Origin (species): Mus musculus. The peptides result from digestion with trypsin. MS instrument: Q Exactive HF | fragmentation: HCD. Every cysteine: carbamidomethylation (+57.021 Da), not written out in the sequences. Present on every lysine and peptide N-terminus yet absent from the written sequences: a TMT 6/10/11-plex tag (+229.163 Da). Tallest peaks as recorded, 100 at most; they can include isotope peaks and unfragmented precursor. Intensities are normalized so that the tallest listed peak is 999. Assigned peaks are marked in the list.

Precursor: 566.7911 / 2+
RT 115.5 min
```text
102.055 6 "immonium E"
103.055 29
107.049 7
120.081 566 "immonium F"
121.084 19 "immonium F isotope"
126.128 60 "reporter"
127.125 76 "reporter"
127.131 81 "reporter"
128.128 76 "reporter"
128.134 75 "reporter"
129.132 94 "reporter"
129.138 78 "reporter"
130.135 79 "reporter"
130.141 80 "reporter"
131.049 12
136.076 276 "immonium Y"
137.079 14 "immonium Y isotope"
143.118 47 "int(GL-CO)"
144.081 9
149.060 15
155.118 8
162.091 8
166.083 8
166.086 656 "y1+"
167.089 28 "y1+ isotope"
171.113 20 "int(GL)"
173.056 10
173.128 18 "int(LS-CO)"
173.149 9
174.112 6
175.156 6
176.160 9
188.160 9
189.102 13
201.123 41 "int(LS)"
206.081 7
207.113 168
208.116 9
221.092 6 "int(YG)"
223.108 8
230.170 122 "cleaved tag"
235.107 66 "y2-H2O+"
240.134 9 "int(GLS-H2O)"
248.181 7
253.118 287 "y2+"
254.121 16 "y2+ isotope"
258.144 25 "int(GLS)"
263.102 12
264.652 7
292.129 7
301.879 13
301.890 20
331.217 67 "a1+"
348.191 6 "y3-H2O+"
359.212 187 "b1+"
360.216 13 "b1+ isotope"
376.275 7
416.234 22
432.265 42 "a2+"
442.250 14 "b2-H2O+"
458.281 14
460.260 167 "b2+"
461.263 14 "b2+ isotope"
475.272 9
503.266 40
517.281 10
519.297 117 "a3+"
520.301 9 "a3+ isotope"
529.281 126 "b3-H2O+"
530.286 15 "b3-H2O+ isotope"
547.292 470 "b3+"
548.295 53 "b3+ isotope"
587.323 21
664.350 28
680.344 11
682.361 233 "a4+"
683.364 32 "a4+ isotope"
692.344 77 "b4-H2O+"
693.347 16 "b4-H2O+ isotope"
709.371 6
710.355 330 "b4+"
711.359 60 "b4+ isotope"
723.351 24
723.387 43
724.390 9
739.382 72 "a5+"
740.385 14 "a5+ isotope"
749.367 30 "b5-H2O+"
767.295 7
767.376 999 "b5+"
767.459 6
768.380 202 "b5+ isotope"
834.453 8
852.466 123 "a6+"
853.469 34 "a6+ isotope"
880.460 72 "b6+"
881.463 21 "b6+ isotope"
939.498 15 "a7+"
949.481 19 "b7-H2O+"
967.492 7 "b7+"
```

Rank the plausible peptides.
1. ETSYGLSF: firm

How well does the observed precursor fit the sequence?
Referenced to the computed m/z of 566.7898, the error is +2.3 ppm.